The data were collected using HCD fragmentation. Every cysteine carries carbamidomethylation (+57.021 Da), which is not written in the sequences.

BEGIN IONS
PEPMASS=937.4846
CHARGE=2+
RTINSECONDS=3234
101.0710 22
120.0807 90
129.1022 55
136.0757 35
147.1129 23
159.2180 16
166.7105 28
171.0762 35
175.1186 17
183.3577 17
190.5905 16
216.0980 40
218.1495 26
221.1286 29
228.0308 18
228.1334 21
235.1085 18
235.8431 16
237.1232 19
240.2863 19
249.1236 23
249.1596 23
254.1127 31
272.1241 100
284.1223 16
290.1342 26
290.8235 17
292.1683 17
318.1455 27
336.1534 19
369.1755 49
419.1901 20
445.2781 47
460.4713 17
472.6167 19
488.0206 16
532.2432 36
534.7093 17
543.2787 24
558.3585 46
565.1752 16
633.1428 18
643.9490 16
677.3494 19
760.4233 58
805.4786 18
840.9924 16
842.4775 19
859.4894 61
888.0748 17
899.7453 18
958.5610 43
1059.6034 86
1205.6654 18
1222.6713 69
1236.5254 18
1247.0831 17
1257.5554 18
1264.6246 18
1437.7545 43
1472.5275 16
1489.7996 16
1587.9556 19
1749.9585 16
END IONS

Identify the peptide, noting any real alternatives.
TSTFSQYTVVSDINLAK
Reliability: very likely, 90%

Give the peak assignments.
mz,ion
101.0710,imm(Q)
120.0807,imm(F)
129.1022,y1-H2O
136.0757,imm(Y)
147.1129,y1
171.0762,b2-H2O
216.0980,SQ internal
218.1495,y2
221.1286,TF-CO internal
228.1334,IN internal
235.1085,FS internal
249.1236,TF internal
272.1241,b3-H2O
290.1342,b3
318.1455,STF-H2O internal
336.1534,STF internal
419.1901,b4-H2O
445.2781,y4
558.3585,y5
760.4233,y7
859.4894,y8
958.5610,y9
1059.6034,y10
1222.6713,y11
1437.7545,y13